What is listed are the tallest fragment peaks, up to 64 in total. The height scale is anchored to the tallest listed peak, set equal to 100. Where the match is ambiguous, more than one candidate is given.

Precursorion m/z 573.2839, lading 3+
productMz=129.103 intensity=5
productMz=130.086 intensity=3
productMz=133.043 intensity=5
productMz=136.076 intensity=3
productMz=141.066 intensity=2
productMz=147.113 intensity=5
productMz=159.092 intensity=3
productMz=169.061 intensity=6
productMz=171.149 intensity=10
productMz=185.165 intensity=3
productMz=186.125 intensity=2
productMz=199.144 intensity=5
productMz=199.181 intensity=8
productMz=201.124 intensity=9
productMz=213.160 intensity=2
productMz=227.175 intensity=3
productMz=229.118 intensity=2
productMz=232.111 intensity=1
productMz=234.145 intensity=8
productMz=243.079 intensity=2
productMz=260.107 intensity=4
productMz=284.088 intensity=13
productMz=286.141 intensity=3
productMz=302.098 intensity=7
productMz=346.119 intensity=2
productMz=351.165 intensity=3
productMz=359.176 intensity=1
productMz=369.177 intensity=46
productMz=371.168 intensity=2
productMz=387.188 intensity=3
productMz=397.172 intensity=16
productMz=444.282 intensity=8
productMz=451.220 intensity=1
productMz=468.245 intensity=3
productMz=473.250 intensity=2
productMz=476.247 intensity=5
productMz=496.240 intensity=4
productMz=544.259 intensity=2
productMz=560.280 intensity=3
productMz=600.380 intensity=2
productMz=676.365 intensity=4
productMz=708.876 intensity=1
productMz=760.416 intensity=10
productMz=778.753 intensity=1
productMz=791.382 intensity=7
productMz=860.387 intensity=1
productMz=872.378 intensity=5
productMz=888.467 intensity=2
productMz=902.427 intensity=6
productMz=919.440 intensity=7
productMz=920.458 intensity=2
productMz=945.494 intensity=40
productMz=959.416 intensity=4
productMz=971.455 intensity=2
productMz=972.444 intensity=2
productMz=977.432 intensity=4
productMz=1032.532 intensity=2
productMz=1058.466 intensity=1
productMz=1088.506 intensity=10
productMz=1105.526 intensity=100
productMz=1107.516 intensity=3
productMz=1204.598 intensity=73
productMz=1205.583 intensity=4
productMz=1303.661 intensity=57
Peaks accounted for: y1-H2O 129.103, y1-NH3 130.086, C(cam) immonium 133.043, y1 147.113, b2-H2O 169.061, internal VV-CO 171.149, internal IV-CO 185.165, internal VV 199.144, internal LS 201.124, internal IV 213.160, internal DI 229.118, internal VC(cam)-CO 232.111, y2 234.145, internal VC(cam) 260.107, b3-H2O 284.088, internal GDI 286.141, b3 302.098, internal C(cam)GQ 346.119, internal VVC(cam) 359.176, b4-H2O 397.172, y4 444.282, y8(2+) 473.250, b5-H2O 496.240, y9-H2O(2+) 544.259, y5 600.380, y12(2+) 708.876, y6 760.416, y7 888.467, y8 945.494, y9-NH3 1088.506, y9 1105.526, y10 1204.598, y11 1303.661
Matches:
#1 EGDIVVC(cam)GQC(cam)RPLSK 0.99
PTMs: carbamidomethylation on C7 and carbamidomethylation on C10
Elemental formula: C70H120N22O24S2
Explained intensity: 74%
Backbone bonds with an ion: 11 of 14
Neutral mass: 1716.830 Da

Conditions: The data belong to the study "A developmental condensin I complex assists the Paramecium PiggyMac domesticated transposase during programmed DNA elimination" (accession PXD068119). Derived from Paramecium tetraurelia. Digested with trypsin. The measurements were made on timsTOF Pro 2.